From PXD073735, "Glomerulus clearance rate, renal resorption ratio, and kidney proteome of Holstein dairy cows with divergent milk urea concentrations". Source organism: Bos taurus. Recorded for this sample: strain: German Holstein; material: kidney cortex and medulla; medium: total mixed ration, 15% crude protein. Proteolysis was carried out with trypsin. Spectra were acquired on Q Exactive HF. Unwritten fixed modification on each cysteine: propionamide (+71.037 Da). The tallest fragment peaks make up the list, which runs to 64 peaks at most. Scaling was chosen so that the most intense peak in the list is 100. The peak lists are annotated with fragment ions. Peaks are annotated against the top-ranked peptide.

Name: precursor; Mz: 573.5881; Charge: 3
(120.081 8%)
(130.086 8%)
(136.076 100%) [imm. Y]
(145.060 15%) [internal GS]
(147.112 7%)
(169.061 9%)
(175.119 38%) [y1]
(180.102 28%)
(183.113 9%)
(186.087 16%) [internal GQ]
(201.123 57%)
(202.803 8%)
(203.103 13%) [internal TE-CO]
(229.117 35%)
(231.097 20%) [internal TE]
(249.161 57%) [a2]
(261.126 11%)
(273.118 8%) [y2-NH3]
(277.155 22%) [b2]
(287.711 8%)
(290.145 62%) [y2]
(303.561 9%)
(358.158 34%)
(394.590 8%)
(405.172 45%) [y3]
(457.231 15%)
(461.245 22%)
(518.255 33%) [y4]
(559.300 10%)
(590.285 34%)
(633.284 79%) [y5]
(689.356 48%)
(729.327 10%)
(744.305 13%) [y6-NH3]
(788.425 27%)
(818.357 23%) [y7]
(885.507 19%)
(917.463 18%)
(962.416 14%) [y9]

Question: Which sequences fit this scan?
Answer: {"YLTESYGSGQDIDDR": "99%"}
Probable co-eluting peptide: DLEVVEGSAAR/2 at m/z 573.29, with b2 229.12, b3 358.16, b4 457.23, y5 461.25, y6 590.29, y7 689.36, y8 788.43, y9 917.46